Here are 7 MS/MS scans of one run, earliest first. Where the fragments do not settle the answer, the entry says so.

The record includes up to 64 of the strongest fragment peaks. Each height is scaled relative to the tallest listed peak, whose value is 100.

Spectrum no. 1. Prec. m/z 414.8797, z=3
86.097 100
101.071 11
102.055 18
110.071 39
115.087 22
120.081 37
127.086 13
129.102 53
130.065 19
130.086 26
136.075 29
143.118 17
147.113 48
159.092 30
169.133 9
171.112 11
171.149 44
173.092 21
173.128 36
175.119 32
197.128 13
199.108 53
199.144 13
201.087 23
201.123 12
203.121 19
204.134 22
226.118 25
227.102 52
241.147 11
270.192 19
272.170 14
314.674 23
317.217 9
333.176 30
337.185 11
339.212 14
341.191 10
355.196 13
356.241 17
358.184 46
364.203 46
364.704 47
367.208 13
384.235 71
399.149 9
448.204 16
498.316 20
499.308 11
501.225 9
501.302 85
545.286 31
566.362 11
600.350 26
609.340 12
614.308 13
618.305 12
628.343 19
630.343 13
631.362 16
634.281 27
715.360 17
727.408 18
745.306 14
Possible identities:
1. RLNPQWDGEK (confidence 99%)
Error: +1.6 ppm
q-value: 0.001
Order not shown by the fragments: R1-L2, G8-E9
Interpreted peaks:
86.10: imm. L/I
384.24: b3+
129.10: y1-H2O+
147.11: y1+
159.09: imm. W
333.18: y3+
634.28: y5+
130.09: y1-NH3+
270.19: b2+
102.06: imm. E
356.24: a3+
448.20: y4+
127.09: b2-NH3++
367.21: b3-NH3+
609.34: b5+
101.07: imm. Q
241.15: b4++

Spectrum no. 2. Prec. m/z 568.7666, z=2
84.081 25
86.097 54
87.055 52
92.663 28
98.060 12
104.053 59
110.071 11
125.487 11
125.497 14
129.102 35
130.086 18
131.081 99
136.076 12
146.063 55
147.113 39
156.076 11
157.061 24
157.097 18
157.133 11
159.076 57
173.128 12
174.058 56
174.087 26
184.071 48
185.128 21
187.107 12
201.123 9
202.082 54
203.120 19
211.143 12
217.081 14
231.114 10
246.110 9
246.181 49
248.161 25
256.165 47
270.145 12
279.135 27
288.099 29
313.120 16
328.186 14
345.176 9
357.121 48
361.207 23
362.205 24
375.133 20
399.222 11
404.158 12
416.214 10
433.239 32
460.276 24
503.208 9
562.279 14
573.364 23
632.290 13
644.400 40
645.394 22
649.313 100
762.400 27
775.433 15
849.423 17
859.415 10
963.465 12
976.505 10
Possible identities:
1. [Acetyl]-MNSLSEANTK (confidence 99%)
Error: +0.6 ppm
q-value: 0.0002
Order not shown by the fragments: none
Interpreted peaks:
649.31: y6+
104.05: imm. M
174.06: b1+
146.06: a1+
86.10: imm. L/I
87.06: imm. N
357.12: b3-H2O+
147.11: y1+
129.10: y1-H2O+
433.24: y4+
288.10: b2+
762.40: y7+
84.08: imm. K-NH3
248.16: y2+
362.21: y3+
375.13: b3+
130.09: y1-NH3+
849.42: y8+
562.28: y5+
632.29: y6-NH3+
963.47: y9+
416.21: y4-NH3+
345.18: y3-NH3+
Likely interfering peptide: SASNMAIVDVK [z=2] - b2+ 159.08, b3+ 246.11, y2+ 246.18, y3+ 361.21, y4+ 460.28, y5+ 573.36, y6+ 644.40, y7+ 775.43, y9+ 976.51

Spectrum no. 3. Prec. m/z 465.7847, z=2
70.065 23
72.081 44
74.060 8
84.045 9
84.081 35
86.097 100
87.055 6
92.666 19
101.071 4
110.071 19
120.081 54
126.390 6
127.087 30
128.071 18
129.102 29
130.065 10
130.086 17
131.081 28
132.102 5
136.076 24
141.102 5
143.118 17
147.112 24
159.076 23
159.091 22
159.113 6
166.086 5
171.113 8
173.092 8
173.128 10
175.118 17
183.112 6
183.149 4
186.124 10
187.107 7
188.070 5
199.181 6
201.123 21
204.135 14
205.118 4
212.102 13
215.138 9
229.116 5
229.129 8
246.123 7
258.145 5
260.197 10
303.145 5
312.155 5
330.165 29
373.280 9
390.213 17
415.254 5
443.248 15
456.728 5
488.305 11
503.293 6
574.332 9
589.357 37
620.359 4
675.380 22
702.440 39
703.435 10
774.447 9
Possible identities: unassigned

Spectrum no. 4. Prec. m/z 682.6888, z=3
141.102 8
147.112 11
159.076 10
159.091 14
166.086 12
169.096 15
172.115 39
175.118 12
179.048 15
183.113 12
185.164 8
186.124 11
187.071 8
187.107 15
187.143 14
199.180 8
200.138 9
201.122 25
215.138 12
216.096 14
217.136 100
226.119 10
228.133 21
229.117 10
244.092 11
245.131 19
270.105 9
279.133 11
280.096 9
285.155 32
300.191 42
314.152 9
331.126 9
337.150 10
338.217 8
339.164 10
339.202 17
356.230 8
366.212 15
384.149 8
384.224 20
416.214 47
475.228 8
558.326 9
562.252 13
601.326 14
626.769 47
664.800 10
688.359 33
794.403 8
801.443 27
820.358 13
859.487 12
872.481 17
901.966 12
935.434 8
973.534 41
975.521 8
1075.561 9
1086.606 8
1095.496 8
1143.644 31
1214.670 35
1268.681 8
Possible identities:
1. MISAGGESVAGITAISGKPGDK (confidence 99%)
Error: -0.8 ppm
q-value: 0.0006
Order not shown by the fragments: M1-I2, S3-V9, G17-K18, P19-D21
Interpreted peaks:
217.14: a2+
416.21: y4+
973.53: y10+
1214.67: y13+
688.36: y7+
1143.64: y12+
801.44: y8+
228.13: int. VAG
245.13: b2+
872.48: y9+
601.33: y6+
216.10: int. SAG
244.09: int. GGE
147.11: y1+
314.15: b3-H2O+
331.13: int. GGES
270.11: int. PGD
1086.61: y11+

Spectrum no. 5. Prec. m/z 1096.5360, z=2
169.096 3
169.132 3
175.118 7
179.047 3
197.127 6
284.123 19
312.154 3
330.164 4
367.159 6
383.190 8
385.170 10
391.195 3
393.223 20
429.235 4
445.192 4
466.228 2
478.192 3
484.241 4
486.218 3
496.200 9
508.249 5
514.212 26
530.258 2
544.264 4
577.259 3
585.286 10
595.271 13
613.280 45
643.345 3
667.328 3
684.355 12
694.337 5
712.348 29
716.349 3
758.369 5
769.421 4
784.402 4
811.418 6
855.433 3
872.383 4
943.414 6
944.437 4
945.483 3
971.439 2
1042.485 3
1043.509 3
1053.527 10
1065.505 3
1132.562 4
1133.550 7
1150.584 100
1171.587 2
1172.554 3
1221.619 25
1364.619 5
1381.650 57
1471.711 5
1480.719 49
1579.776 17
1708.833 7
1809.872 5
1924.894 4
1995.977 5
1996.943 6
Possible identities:
1. VPADTEVVC[Carbamidomethyl]APPTAYIDFAR (confidence 99%)
Error: -2.1 ppm
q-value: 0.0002
Order not shown by the fragments: V1-P2, P12-T13, Y15-I16, F18-A19
Interpreted peaks:
1150.58: y10+
1381.65: y12+
1480.72: y13+
613.28: b6+
712.35: b7+
514.21: int. PADTE
1221.62: y11+
393.22: y3+
284.12: int. PAD
1579.78: y14+
595.27: b6-H2O+
684.36: a7+
1053.53: y9+
385.17: int. PADT
585.29: a6+
383.19: b4+
1708.83: y15+
175.12: y1+
1133.55: y10-NH3+
197.13: b2+
811.42: b8+
508.25: y4+
694.34: b7-H2O+
1364.62: y12-NH3+
1809.87: y16+
330.16: int. TEV
445.19: int. DTEV
484.24: b5+
1132.56: y10-H2O+
784.40: y6+
429.24: int. TEVV
1924.89: y17+
855.43: y7+
1042.49: b10+
169.13: a2+
169.10: int. PA
643.35: int. PPTAYI
312.15: int. TEV-H2O
466.23: b5-H2O+
530.26: int. PPTAY
971.44: b9+

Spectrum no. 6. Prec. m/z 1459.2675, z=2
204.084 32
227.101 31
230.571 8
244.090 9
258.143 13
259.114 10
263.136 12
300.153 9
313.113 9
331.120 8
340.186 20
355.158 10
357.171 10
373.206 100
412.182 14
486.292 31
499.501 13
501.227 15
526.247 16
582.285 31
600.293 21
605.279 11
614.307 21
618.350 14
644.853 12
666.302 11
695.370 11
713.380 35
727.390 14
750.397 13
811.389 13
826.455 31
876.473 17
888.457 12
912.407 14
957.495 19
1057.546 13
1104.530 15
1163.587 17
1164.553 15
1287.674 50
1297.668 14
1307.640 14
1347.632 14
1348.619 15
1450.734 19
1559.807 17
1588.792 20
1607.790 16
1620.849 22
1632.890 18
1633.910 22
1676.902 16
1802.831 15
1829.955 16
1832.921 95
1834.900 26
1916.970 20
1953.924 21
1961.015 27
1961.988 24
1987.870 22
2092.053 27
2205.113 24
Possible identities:
1. AVDQSVLLMKPDAELSASSVYNLLPEK (confidence 90%)
Error: +1.7 ppm
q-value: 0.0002
Order not shown by the fragments: A1-S5, P11-D12, A13-V20, N22-L23, P25-K27
Interpreted peaks:
373.21: y3+
1832.92: y17+
713.38: b7+
826.46: b8+
582.29: b6-H2O+
227.10: int. PE
486.29: y4+
2092.05: y19+
1961.02: y18+
2205.11: b21+
1620.85: y15+
600.29: b6+
340.19: int. LPE
957.50: b9+
1450.73: p-NH3++
876.47: y7+
526.25: int. PDAEL
501.23: b5+
1297.67: b12+
258.14: a3+
263.14: int. VY
695.37: b7-H2O+
244.09: int. DQ

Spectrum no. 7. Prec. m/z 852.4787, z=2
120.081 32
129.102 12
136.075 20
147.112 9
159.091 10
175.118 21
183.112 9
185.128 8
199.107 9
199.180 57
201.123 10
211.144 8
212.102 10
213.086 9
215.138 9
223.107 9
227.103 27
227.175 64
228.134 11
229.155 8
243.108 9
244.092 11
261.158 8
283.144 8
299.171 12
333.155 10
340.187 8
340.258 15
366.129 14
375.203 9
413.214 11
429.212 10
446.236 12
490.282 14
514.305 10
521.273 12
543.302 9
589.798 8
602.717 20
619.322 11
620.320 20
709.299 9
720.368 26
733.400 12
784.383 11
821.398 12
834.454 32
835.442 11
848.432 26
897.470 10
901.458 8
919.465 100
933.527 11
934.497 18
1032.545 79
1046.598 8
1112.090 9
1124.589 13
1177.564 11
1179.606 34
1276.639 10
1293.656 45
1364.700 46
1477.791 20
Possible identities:
1. ILLANFLAQTEALMR (confidence 99%)
Error: -0.7 ppm
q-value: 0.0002
Order not shown by the fragments: A12-M14
Interpreted peaks:
919.47: y8+
1032.55: y9+
227.18: b2+
199.18: a2+
1364.70: y12+
1293.66: y11+
1179.61: y10+
120.08: imm. F
848.43: y7+
720.37: y6+
175.12: y1+
1477.79: y13+
340.26: b3+
490.28: y4+
299.17: int. LAN
446.24: int. LANF
619.32: y5+
1276.64: y11-NH3+
333.16: int. ANF
375.20: int. NFL
901.46: y8-H2O+
185.13: int. LA
261.16: int. FL

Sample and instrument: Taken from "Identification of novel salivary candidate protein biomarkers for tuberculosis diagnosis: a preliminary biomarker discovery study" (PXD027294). Sample organism: Homo sapiens. Experimental condition: material: saliva. The peptides come from proteins digested with trypsin. Instrument: Q Exactive, HCD.